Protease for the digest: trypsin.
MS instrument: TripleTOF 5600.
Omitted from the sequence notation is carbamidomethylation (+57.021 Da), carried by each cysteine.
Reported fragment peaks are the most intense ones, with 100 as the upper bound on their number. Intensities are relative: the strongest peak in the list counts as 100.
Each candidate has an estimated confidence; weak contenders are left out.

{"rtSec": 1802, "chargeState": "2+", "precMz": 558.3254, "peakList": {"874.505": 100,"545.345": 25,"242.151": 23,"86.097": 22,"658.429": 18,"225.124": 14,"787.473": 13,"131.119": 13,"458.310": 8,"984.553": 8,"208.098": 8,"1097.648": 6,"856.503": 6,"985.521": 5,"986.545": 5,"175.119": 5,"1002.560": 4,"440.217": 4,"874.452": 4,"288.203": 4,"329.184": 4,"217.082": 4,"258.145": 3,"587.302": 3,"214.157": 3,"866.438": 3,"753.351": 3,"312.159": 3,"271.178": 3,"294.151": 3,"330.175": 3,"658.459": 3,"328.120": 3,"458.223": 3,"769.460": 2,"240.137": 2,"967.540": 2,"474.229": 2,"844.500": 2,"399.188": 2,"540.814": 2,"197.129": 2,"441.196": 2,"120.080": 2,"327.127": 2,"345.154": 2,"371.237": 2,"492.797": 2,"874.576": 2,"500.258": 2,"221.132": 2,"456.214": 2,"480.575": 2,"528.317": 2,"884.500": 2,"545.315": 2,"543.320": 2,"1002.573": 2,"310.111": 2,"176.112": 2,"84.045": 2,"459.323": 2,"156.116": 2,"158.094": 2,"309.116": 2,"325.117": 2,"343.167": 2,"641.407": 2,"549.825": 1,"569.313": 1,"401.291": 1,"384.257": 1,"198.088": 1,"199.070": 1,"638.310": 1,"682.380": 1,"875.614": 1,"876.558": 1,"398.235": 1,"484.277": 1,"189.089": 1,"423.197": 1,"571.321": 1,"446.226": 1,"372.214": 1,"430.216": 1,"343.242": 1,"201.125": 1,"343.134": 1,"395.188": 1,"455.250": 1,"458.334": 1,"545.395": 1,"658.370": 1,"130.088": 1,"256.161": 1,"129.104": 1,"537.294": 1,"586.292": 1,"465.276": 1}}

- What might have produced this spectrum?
  LQSEISGLIR, 0.99

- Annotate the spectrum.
  175.119 = y1, 288.203 = y2, 401.291 = y3, 458.310 = y4, 545.345 = y5, 658.429 = y6, 787.473 = y7, 874.505 = y8, 1002.560 = y9, 242.151 = b2, 329.184 = b3, 458.223 = b4, 158.094 = y1-NH3, 271.178 = y2-NH3, 384.257 = y3-NH3, 528.317 = y5-NH3, 641.407 = y6-NH3, 769.460 = y7-H2O, 856.503 = y8-H2O, 984.553 = y9-H2O, 985.521 = y9-NH3, 225.124 = b2-NH3, 312.159 = b3-NH3, 440.217 = b4-H2O, 441.196 = b4-NH3, 214.157 = a2, 189.089 = internal-SE-CO, 201.125 = internal-IS, 217.082 = internal-SE, 240.137 = internal-ISG-H2O, 258.145 = internal-ISG, 84.045 = imm E-H2O, 86.097 = imm L/I